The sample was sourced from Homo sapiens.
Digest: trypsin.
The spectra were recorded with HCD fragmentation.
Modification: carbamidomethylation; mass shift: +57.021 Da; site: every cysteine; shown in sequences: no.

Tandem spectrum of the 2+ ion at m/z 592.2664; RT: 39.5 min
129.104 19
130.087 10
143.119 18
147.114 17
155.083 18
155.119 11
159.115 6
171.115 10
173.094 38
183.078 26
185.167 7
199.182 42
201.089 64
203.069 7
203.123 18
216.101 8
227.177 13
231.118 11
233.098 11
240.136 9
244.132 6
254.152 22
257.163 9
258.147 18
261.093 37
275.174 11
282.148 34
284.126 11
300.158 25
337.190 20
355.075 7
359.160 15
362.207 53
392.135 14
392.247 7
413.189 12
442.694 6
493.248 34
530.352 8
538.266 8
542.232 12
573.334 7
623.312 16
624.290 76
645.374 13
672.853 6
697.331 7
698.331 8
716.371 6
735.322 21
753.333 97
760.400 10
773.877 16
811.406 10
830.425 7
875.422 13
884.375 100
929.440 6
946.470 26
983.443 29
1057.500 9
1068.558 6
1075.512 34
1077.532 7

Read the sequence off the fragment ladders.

Neutral mass 1182.518 Da (precursor m/z 592.2664, 2+).

The y series is read from the C-terminus and starts from water plus a proton (19.018):
y1 147.114: +128.096 = K
y2 275.174: +128.060 = Q
y3 362.207: +87.033 = S
y4 493.248: +131.041 = M
y5 624.290: +131.042 = M
y6 753.333: +129.043 = E
y7 884.375: +131.042 = M
y8 983.443: +99.068 = V
From the final y ion to the whole peptide (MH+): 200.08 = possibly A + E

b ions, from the N-terminus, starting at a proton (1.007):
b2 201.089: +200.082 = possibly A + E
b3 300.158: +99.069 = V

Result: (200.082 Da)VMEMMSQK, incomplete where a mass is shown.

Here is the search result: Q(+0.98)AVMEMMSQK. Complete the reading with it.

200.082 Da is Q(+0.98)A, whose residues add up to 200.080.
Its calculated mass is 1182.508 Da, and the precursor gives 1182.518.

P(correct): 99%
Annotated peaks: 884.375 y7 | 753.333 y6 | 624.290 y5 | 201.089 b2 | 362.207 y3 | 173.094 a2 | 261.093 internal ME | 493.248 y4 | 282.148 b3-H2O | 983.443 y8 | 183.078 b2-H2O | 300.158 b3 | 735.322 y6-H2O | 129.104 y1-H2O | 258.147 y2-NH3 | 143.119 internal AV-CO | 203.123 internal VM-CO | 147.114 y1 | 392.135 internal MEM | 413.189 b4-H2O | 542.232 b5-H2O | 275.174 y2 | 233.098 internal ME-CO | 231.118 internal VM | 130.087 y1-NH3 | 171.115 internal AV | 257.163 y2-H2O | 216.101 internal SQ | 442.694 y7^2